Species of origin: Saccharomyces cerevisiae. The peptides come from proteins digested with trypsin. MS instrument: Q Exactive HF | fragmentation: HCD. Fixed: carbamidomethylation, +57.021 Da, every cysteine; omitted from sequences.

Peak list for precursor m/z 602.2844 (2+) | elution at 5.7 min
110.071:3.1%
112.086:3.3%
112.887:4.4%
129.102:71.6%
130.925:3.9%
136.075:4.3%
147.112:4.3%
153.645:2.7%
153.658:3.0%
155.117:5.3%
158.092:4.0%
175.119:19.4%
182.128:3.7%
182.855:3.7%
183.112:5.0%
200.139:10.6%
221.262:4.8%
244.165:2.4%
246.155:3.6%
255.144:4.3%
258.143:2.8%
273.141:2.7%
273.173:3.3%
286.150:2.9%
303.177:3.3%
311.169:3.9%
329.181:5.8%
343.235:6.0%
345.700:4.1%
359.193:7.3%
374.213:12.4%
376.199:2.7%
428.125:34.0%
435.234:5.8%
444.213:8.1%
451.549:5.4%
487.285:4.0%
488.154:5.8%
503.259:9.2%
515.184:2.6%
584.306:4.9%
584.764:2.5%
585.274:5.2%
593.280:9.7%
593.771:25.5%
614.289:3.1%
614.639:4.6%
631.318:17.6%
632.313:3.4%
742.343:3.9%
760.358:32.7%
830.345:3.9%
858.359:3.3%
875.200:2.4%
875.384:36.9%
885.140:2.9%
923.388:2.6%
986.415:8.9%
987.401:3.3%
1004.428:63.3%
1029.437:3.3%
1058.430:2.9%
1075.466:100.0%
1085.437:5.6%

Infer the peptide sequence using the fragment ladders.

Charge 2+ and m/z 602.2844 put the neutral mass of the precursor at 1202.554 Da.

y ladder (C-terminus first), start = water + proton (19.018):
y1 175.119: +156.101 = R
y2 303.177: +128.058 = Q
y3 374.213: +71.036 = A
y4 503.259: +129.046 = E
y5 631.318: +128.059 = Q
y6 760.358: +129.040 = E
y7 875.384: +115.026 = D
y8 1004.428: +129.044 = E
y9 1075.466: +71.038 = A
Subtract the last y ion from the whole peptide (MH+): 128.10 = K

Start at 1.007 (a proton) and follow the b series from the N-terminus:
b2 200.139: +199.132 = perhaps A + K (order unknown)
b3 329.181: +129.042 = E
b4 444.213: +115.032 = D
b 830.345: +386.132 = an unresolved gap
b 1029.437: +199.092 = perhaps A + Q (order unknown)
Taking water and the last b ion from MH+ leaves 156.11 = R

Peptide: KAEDEQEAQR | calculated mass: 1202.553 Da.

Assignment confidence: firm, 99%
Fragment matches: 112.086 [Imm-R-NH3], 158.092 [y1-NH3+], 175.119 [y1+], 182.128 [b2-H2O+], 183.112 [b2-NH3+], 200.139 [b2+], 286.150 [y2-NH3+], 303.177 [y2+], 311.169 [b3-H2O+], 329.181 [b3+], 374.213 [y3+], 444.213 [b4+], 503.259 [y4+], 593.280 [p-H2O++], 593.771 [p-NH3++], 614.289 [y5-NH3+], 631.318 [y5+], 742.343 [y6-H2O+], 760.358 [y6+], 830.345 [b7+], 858.359 [y7-NH3+], 875.384 [y7+], 986.415 [y8-H2O+], 987.401 [y8-NH3+], 1004.428 [y8+], 1029.437 [b9+], 1058.430 [y9-NH3+], 1075.466 [y9+]